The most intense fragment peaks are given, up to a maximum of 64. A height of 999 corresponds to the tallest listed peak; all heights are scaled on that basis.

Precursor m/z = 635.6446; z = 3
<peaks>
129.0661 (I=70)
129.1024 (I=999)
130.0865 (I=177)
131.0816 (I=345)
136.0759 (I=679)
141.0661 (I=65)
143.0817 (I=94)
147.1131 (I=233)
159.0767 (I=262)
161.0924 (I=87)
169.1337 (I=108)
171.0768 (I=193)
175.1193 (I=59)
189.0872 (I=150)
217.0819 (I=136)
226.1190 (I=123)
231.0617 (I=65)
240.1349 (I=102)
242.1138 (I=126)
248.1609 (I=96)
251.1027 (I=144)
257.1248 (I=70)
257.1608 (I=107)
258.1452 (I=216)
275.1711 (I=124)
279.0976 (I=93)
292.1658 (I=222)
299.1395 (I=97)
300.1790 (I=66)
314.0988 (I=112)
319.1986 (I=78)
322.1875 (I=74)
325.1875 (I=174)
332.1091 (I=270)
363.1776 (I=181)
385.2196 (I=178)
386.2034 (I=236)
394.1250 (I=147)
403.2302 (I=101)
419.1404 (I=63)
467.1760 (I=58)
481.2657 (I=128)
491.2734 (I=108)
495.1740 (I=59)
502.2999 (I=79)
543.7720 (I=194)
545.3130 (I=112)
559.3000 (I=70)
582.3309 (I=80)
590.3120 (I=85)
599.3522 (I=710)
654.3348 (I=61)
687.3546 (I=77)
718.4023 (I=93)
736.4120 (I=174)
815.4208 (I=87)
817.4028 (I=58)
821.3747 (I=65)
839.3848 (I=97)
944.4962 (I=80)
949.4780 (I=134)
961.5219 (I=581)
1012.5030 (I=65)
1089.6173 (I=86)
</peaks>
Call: ASTDDYYKPQHPVQQK
Estimated confidence: high, 99%
Elemental formula: C84H125N23O28
Precursor error: +2.9 ppm
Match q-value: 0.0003
Protein: Asparaginase (TDE_0198, Q73R93)
Observed mass: 1903.912 Da
Stretches of unproven order: A1-S2, T3-Y7, P9-Q10
Peaks accounted for:
129.1024,y1-H2O+
599.3522,y5+
136.0759,imm. Y
961.5219,y8+
131.0816,a2+
332.1091,int(TDD)
159.0767,b2+
386.2034,y3-NH3+
147.1131,y1+
292.1658,int(YK)
258.1452,y2-NH3+
171.0768,int(ST-H2O)
363.1776,int(PQH)
385.2196,y3-H2O+
130.0865,y1-NH3+
325.1875,int(PVQ)
736.4120,y6+
189.0872,int(ST)
394.1250,int(DDY)
251.1027,int(DY-CO)
217.0819,int(TD)
481.2657,y8++
242.1138,b3-H2O+
275.1711,y2+
226.1190,int(PQ)
545.3130,y9++
314.0988,int(TDD-H2O)
491.2734,int(KPQH)
257.1608,y2-H2O+
403.2302,y3+
279.0976,int(DY)
161.0924,int(ST-CO)
1089.6173,y9+
944.4962,y8-NH3+
582.3309,y5-NH3+
502.2999,y4+
687.3546,int(PQHPVQ)
257.1248,int(QQ)
559.3000,int(PQHPV)
300.1790,y5++
231.0617,int(DD)
141.0661,b2-H2O+
419.1404,int(STDD)
495.1740,int(TDDY)

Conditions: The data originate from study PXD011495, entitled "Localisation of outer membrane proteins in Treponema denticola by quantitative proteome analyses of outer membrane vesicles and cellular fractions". The sample was obtained from Treponema denticola ATCC 35405. Conditions of this sample: strain: ATCC 35405. The proteins underwent trypsin digestion. The mass spectrometer used was Q Exactive, with HCD as the fragmentation method.